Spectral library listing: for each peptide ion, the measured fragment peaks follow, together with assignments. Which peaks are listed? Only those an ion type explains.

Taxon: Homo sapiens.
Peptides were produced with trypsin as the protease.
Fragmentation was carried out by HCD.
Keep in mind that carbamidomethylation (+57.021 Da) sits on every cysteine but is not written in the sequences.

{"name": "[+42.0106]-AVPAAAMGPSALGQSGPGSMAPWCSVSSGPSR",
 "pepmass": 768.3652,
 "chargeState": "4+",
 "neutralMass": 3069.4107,
 "mz_array": [104.054,159.093,213.125,240.136,310.178,311.173,359.206,381.216,416.230,442.215,452.253,503.261,523.292,590.293,610.284,689.361,776.394,860.391,936.425,1122.508,1219.559,1290.595],
 "intensity_array": [120,126,236,456,124,548,114,174,289,248,291,336,366,903,635,222,576,125,418,165,999,184],
 "label": ["imm. M","imm. W","b2","int PAA","b3","int PAAA","y3","b4","y4","int PAAAM","b5","y5","b6","y6","y11^2","y7","y8","y17^2","y9","y10","y11","y12"]}
Match confidence: confident

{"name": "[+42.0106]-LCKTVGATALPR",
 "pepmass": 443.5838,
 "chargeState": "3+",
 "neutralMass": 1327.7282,
 "mz_array": [145.097,173.092,173.128,175.119,201.123,255.145,272.171,334.198,385.255,456.292,527.263,545.274,557.342,610.369,626.333,628.371,667.388,683.358,701.358,766.456,867.502],
 "intensity_array": [83,87,283,313,65,254,999,109,405,646,178,174,469,75,56,92,321,46,78,127,107],
 "label": ["int AT-CO","int AT","int TV-CO","y1","int TV","y2-NH3","y2","y7-H2O^2","y3","y4","b4-H2O","b4","y5","y6-H2O","b5-H2O","y6","y7-H2O","b6-H2O","b6","y8-H2O","y9-H2O"]}
Match confidence: confident

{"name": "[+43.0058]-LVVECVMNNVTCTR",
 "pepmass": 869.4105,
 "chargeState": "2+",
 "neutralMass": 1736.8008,
 "mz_array": [129.102,157.097,175.119,229.118,256.166,258.156,355.234,389.148,436.197,537.244,864.400,995.439,1254.532],
 "intensity_array": [767,903,397,226,999,555,379,223,143,214,303,452,218],
 "label": ["a1","b1","y1","int VE","b2","y2-H2O","b3","int VEC","y3","y4","y7","y8","y10"]}
Match confidence: confident

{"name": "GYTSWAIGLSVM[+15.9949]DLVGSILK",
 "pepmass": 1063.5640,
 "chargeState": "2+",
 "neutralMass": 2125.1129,
 "mz_array": [129.102,136.076,147.113,159.092,193.097,221.092,258.123,260.197,274.119,304.129,322.141,327.145,345.156,357.156,373.281,375.166,391.161,446.202,460.313,517.335,577.240,616.402,638.292,648.277,666.288,729.488,761.361,779.370,818.378,844.515,927.550,931.470,991.549,1026.619,1090.618,1113.652,1177.650,1226.738,1283.758,1290.735,1347.757,1396.842,1460.840,1467.879,1531.874],
 "intensity_array": [81,210,97,226,196,176,122,179,161,172,201,158,230,131,84,112,248,120,142,649,192,288,147,462,178,256,207,81,92,153,148,90,209,140,165,424,596,160,820,203,999,289,346,202,237],
 "label": ["y1-H2O","imm. Y","y1","imm. W","a2","b2","int WA","y2","int SW","b3-H2O","b3","int SWA-H2O","int SWA","int TSW-H2O","y3","int TSW","b4-H2O","int TSWA","y4","y5","b5-H2O","y6","a6","b6-H2O","b6","y7","b7-H2O","b7","b8-H2O","y8","y9-CH4SO","b9-H2O","y9","y10-CH4SO","y10","y11-CH4SO","y11","y12-CH4SO","y13-CH4SO","y12","y13","y14-CH4SO","y14","y15-CH4SO","y15"]}
Match confidence: confident

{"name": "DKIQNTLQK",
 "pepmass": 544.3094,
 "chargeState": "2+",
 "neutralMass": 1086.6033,
 "mz_array": [101.071,101.107,129.102,130.086,147.113,226.118,244.129,257.160,258.144,275.170,339.201,357.211,388.252,457.241,486.792,603.342,682.350,713.389,714.379,731.402,813.436,844.486],
 "intensity_array": [84,21,999,249,450,277,197,80,117,36,79,112,26,36,92,72,29,30,131,210,33,219],
 "label": ["imm. Q","imm. K","y1-H2O","y1-NH3","y1","b2-H2O","b2","y2-H2O","y2-NH3","y2","b3-H2O","b3","y3","int IQNT","y8^2","y5","b6-H2O","y6-H2O","y6-NH3","y6","b7","y7"]}
Match confidence: confident